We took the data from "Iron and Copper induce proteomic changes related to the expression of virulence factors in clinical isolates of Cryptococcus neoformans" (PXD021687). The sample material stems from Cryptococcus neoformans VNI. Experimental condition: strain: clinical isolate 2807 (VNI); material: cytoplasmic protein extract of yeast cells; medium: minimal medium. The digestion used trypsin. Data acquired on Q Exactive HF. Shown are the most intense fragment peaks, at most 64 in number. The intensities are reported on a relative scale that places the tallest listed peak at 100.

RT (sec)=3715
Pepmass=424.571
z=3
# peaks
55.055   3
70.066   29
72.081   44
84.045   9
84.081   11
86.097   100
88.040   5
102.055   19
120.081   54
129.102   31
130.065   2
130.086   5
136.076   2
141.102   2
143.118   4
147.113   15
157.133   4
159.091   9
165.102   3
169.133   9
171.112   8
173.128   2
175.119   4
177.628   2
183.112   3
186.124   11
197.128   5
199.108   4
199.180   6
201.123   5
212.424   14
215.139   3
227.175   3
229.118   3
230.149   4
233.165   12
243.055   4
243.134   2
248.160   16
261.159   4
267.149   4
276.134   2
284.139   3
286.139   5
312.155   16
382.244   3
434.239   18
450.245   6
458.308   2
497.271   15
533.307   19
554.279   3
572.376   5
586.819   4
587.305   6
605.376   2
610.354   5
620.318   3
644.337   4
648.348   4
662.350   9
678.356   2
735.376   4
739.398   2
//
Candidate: GKPVDLEVWTK (high, 99%)
Elemental formula: C59H94N14O17
Share of listed intensity explained: 69%
Cleavages seen: 8 of 10
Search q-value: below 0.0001
Protein: arginine--tRNA ligase (CNAG_03457, J9VQC3)
Location: 76-86
Neutral mass: 1270.691 Da
Residues whose order the peaks leave open: G1-K2, P3-V4
Identified fragments:
- 70.066: P immonium
- 72.081: V immonium
- 84.045: E-H2O immonium
- 84.081: K-NH3 immonium
- 86.097: L/I immonium
- 88.040: D immonium
- 102.055: E immonium
- 129.102: y1-H2O
- 130.086: y1-NH3
- 147.113: y1
- 159.091: W immonium
- 169.133: int PV-CO
- 183.112: b4-NH3^2
- 186.124: b2
- 197.128: int PV
- 201.123: int DL-CO
- 215.139: int LE-CO
- 229.118: int DL
- 230.149: y2-H2O
- 243.134: int LE
- 248.160: y2
- 312.155: int PVD
- 382.244: b4
- 434.239: y3
- 497.271: b5
- 533.307: y4
- 554.279: int PVDLE
- 610.354: b6
- 644.337: y5-H2O
- 662.350: y5
- 739.398: b7